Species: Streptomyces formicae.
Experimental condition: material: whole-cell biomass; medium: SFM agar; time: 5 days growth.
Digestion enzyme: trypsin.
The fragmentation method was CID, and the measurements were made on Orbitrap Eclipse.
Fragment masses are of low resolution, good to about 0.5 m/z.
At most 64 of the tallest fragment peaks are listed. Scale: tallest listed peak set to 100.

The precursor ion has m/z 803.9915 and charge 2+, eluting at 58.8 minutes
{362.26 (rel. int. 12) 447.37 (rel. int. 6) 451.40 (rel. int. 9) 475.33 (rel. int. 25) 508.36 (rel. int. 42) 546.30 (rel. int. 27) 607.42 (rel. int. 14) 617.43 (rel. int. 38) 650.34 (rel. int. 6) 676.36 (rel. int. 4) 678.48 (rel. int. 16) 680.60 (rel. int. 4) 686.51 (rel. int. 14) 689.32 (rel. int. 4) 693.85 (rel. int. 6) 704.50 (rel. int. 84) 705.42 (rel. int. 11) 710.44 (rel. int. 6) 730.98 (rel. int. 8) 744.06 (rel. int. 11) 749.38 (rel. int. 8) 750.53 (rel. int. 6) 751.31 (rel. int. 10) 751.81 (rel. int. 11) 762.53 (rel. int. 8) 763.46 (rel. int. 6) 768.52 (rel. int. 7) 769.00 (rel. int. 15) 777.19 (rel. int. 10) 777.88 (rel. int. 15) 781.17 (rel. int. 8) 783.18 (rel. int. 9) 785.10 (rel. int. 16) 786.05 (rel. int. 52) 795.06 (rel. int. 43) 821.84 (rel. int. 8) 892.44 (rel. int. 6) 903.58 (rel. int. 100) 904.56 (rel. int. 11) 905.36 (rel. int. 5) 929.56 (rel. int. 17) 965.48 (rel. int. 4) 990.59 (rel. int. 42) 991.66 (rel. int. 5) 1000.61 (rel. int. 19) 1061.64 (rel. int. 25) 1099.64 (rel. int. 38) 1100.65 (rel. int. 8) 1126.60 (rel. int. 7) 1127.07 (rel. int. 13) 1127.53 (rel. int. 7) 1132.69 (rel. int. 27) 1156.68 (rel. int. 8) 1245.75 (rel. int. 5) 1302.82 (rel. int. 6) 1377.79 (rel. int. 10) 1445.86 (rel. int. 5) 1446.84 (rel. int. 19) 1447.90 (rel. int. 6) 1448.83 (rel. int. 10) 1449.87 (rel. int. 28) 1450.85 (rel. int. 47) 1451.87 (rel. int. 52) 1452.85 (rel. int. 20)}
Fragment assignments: 451.40 is y1 +K(tmtpro) | 508.36 is y2 +G | 607.42 is y3 +V | 678.48 is y4 +A | 749.38 is y5 +A | 903.58 is y7 +PG | 990.59 is y8 +S | 1061.64 is y9 +A | 1132.69 is y10 +A | 1245.75 is y11 +I | 362.26 is b1 +(tmtpro)-G | 475.33 is b2 +I | 546.30 is b3 +A | 617.43 is b4 +A | 704.50 is b5 +S | 929.56 is b8 +PGA | 1000.61 is b9 +A | 1099.64 is b10 +V | 1156.68 is b11 +G | 686.51 is b5-H2O | 447.37 is a2 | 676.36 is a5 | 795.06 is parent-H2O++ | 705.42 is b5 M+1 | 904.56 is y7 M+1 | 991.66 is y8 M+1 | 1100.65 is b10 M+1
Suggested sequence: (tmtpro)-GIAASPGAAVGK(tmtpro)
Reliability: firm, 99%
Alternative assignments: none found
Modifications: a TMTpro tag on the N-terminus and a TMTpro tag on K12
Formula: C59[13C]14H125N15[15N]4O20
Precursor mass error: -0.9 ppm
Bond coverage: 10 of 11
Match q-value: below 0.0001
Order not shown by the fragments: P6-G7